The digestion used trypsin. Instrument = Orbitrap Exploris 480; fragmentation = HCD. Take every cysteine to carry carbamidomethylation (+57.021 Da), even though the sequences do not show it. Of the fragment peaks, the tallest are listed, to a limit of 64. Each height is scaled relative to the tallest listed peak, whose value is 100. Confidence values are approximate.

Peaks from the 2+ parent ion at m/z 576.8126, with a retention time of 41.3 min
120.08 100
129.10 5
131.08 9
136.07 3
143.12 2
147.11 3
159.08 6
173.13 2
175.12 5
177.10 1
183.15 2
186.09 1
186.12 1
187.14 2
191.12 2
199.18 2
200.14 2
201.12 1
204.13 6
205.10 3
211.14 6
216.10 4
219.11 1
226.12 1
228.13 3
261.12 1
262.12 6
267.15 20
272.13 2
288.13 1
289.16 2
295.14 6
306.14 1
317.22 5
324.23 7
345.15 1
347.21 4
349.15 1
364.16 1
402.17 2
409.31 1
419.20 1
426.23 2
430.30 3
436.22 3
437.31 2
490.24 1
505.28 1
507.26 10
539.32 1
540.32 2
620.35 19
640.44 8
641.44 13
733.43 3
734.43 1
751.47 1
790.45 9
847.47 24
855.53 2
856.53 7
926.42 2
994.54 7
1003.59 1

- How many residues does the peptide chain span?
  Residues: 11.

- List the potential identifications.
  SAFGGIIAFNR
Certainty: 99%

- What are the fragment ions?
  175.12: y1
289.16: y2
436.22: y3
507.26: y4
620.35: y5
733.43: y6
790.45: y7
847.47: y8
994.54: y9
159.08: b2
306.14: b3
272.13: y2-NH3
490.24: y4-NH3
288.13: b3-H2O
345.15: b4-H2O
402.17: b5-H2O
131.08: a2
177.10: int. FG-CO
191.12: int. AF-CO
205.10: int. FG
219.11: int. AF
228.13: int. GGI
262.12: int. FN
120.08: Imm-F
Another precursor seems to contribute: FFSQPLLLGK, 2+, precursor 575.34. Ions: y1 147.11, y2 204.13, b2 295.14, y3 317.22, y4 430.30, y6 640.44, y8 855.53